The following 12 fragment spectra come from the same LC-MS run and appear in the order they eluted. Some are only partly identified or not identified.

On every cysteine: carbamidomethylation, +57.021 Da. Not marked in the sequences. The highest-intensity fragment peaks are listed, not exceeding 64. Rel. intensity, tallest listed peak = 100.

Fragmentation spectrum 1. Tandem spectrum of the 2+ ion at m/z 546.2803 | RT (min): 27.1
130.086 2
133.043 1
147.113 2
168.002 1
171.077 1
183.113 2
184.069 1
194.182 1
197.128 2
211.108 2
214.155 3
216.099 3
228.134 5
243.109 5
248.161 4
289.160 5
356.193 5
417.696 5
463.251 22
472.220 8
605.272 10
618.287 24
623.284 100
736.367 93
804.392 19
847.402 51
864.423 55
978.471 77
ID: INQLCSQTK
Assignment confidence: 99%
Annotated peaks: 147.113 = y1, 248.161 = y2, 463.251 = y4, 623.284 = y5, 736.367 = y6, 864.423 = y7, 978.471 = y8, 228.134 = b2, 356.193 = b3, 130.086 = y1-NH3, 605.272 = y5-H2O, 847.402 = y7-NH3, 211.108 = b2-NH3, 216.099 = internal SQ, 243.109 = internal NQ, 133.043 = immonium C(cam)

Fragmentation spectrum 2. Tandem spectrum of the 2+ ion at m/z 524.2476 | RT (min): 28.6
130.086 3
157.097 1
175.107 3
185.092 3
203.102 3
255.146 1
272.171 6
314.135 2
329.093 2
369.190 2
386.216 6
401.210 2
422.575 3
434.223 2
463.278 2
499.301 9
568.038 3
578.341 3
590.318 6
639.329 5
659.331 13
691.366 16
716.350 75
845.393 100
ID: TTEGCLNPR
Assignment confidence: 99%
Annotated peaks: 272.171 = y2, 386.216 = y3, 499.301 = y4, 659.331 = y5, 716.350 = y6, 845.393 = y7, 203.102 = b2, 255.146 = y2-NH3, 369.190 = y3-NH3, 185.092 = b2-H2O, 314.135 = b3-H2O, 175.107 = a2

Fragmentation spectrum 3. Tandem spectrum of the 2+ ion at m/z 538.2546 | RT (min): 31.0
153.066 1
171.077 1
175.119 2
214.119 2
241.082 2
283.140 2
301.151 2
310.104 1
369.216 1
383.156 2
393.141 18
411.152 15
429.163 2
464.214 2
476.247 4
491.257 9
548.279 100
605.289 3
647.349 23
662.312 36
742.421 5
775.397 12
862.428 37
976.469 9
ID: [-17.0265]-QESTVGGGTTR
Assignment confidence: 99%
Annotated peaks: 175.119 = y1, 491.257 = y5, 548.279 = y6, 647.349 = y7, 241.082 = b2, 429.163 = b4, 310.104 = b3-H2O, 411.152 = b4-H2O, 214.119 = internal VGG

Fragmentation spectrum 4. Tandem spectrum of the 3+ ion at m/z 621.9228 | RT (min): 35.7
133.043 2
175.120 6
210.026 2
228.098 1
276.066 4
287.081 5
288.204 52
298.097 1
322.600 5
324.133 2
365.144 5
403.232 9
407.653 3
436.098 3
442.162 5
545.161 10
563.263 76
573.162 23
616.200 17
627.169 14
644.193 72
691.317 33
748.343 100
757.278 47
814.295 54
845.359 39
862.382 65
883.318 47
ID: CDCHALGSTNGQCDIR
Assignment confidence: 99%
Annotated peaks: 175.120 = y1, 288.204 = y2, 403.232 = y3, 563.263 = y4, 691.317 = y5, 748.343 = y6, 862.382 = y7, 276.066 = b2, 436.098 = b3, 573.162 = b4, 287.081 = b4^2, 644.193 = b5, 322.600 = b5^2, 757.278 = b6, 814.295 = b7, 407.653 = b7^2, 845.359 = y7-NH3, 883.318 = b8-H2O, 442.162 = b8-H2O^2, 133.043 = a1, 545.161 = a4, 616.200 = a5, 298.097 = internal CH

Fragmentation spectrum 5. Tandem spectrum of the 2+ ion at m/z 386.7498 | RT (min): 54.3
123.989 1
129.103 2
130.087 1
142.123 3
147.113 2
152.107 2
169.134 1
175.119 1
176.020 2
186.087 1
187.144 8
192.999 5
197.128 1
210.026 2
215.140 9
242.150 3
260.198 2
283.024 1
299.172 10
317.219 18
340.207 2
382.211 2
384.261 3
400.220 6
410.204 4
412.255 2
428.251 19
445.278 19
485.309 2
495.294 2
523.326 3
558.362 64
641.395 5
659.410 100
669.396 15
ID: LTIQGLK
Assignment confidence: 98%
Annotated peaks: 147.113 = y1, 260.198 = y2, 317.219 = y3, 445.278 = y4, 558.362 = y5, 659.410 = y6, 215.140 = b2, 129.103 = y1-H2O, 130.087 = y1-NH3, 428.251 = y4-NH3, 641.395 = y6-H2O, 197.128 = b2-H2O, 495.294 = b5-H2O, 187.144 = a2, 186.087 = internal QG, 242.150 = internal IQ, 299.172 = internal IQG, 400.220 = internal TIQG, 412.255 = internal IQGL

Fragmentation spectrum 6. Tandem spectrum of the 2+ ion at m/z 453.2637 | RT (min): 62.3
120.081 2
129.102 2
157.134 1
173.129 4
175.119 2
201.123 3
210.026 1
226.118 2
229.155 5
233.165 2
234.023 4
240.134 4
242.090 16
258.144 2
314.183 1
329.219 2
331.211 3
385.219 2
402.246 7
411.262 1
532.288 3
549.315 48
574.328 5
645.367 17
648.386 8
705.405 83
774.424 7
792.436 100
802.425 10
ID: LSGVFAGVR
Assignment confidence: 99%
Annotated peaks: 175.119 = y1, 331.211 = y3, 402.246 = y4, 549.315 = y5, 648.386 = y6, 705.405 = y7, 792.436 = y8, 201.123 = b2, 258.144 = b3, 314.183 = y3-NH3, 385.219 = y4-NH3, 532.288 = y5-NH3, 774.424 = y8-H2O, 240.134 = b3-H2O, 173.129 = a2, 120.081 = immonium F

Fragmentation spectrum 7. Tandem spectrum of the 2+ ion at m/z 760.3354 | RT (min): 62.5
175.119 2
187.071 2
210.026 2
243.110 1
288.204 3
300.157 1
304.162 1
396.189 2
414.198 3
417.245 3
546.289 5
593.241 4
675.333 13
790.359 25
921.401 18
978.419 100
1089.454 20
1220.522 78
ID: DAINQGMDEELER
Assignment confidence: 99%
Annotated peaks: 175.119 = y1, 304.162 = y2, 417.245 = y3, 546.289 = y4, 675.333 = y5, 790.359 = y6, 921.401 = y7, 978.419 = y8, 1220.522 = y10, 187.071 = b2, 300.157 = b3, 414.198 = b4, 1089.454 = y9-NH3, 396.189 = b4-H2O, 243.110 = internal NQ

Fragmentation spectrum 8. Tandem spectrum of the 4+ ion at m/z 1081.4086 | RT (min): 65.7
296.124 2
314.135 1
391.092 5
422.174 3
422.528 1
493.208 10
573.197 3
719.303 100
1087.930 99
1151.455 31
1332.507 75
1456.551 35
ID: CDDCASGYFGNPSEVGGSCQPCQCHNNIDTTDPEACDK
Assignment confidence: 60%
Runners-up: other [40%]
Annotated peaks: 422.174 = y3, 493.208 = y4, 719.303 = y6, 1151.455 = y10, 1087.930 = y18^2, 1332.507 = y23^2, 391.092 = b3, 296.124 = internal PSE-H2O, 314.135 = internal PSE, 573.197 = internal PEACD

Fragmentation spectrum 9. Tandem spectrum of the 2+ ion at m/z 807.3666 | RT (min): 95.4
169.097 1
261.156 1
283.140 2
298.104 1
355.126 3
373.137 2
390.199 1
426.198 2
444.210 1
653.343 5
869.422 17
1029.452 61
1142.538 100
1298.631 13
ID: EDAGVICSEFMSLR
Assignment confidence: 90%
Annotated peaks: 653.343 = y5, 869.422 = y7, 1029.452 = y8, 1142.538 = y9, 1298.631 = y11, 373.137 = b4, 298.104 = b3-H2O, 355.126 = b4-H2O

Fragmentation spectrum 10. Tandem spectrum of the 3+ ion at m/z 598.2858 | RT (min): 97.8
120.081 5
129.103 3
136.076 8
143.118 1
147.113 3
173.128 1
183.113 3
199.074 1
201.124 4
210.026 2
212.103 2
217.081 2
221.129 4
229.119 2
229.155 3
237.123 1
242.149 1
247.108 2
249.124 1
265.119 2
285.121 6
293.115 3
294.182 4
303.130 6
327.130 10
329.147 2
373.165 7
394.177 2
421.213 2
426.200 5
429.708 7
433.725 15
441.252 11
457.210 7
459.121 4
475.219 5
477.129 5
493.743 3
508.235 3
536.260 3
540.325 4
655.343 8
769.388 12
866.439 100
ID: EVYTFASEPNDVFFK
Assignment confidence: 99%
Annotated peaks: 147.113 = y1, 294.182 = y2, 441.252 = y3, 221.129 = y3^2, 540.325 = y4, 655.343 = y5, 769.388 = y6, 866.439 = y7, 433.725 = y7^2, 229.119 = b2, 129.103 = y1-H2O, 475.219 = b4-H2O, 201.124 = a2, 199.074 = internal SE-H2O, 212.103 = internal PN, 217.081 = internal SE, 237.123 = internal YT-CO, 247.108 = internal YT-H2O, 249.124 = internal TF, 265.119 = internal YT, 327.130 = internal PND, 329.147 = internal NDV, 426.200 = internal PNDV, 120.081 = immonium F, 136.076 = immonium Y

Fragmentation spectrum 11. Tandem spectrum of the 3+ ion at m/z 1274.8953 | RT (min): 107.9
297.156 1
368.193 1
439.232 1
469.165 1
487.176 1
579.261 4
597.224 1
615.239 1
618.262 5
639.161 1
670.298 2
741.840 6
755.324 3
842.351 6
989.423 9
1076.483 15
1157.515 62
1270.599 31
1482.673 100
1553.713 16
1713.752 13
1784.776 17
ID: GDQDAGACEVNPLACLPQAAACAPDLPAFSHGGFSHN
Assignment confidence: 90%
Annotated peaks: 618.262 = y6, 755.324 = y7, 842.351 = y8, 989.423 = y9, 1157.515 = y11, 579.261 = y11^2, 1270.599 = y12, 1482.673 = y14, 741.840 = y14^2, 1553.713 = y15, 1713.752 = y16, 1784.776 = y17, 1076.483 = y21^2, 487.176 = b5, 615.239 = b7, 469.165 = b5-H2O, 597.224 = b7-H2O, 297.156 = internal PQA, 368.193 = internal PQAA, 439.232 = internal PQAAA

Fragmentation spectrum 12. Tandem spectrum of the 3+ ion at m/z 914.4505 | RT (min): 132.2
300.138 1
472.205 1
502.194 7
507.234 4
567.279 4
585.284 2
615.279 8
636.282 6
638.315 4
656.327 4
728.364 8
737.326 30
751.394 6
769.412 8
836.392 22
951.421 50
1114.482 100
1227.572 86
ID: GTETTLALPMASDLLLYDVTENSMR
Assignment confidence: 90%
Annotated peaks: 507.234 = y4, 636.282 = y5, 737.326 = y6, 836.392 = y7, 951.421 = y8, 1114.482 = y9, 1227.572 = y10, 472.205 = b5-H2O, 585.284 = b6-H2O, 656.327 = b7-H2O, 769.412 = b8-H2O, 300.138 = internal PMA, 502.194 = internal PMASD, 615.279 = internal PMASDL

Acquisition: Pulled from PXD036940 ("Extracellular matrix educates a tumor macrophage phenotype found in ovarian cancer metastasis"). Biological source: Homo sapiens. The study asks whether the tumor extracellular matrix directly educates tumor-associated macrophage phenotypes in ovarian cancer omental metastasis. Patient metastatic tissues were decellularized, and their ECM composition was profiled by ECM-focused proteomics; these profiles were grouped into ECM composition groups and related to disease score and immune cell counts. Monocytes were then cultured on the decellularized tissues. Recorded for this sample: clinical group: ovarian cancer metastasis; extract: ECM enrichment, urea solubilization, trypsin digest. Digestion enzyme: trypsin. Mass spectrometer: Q Exactive.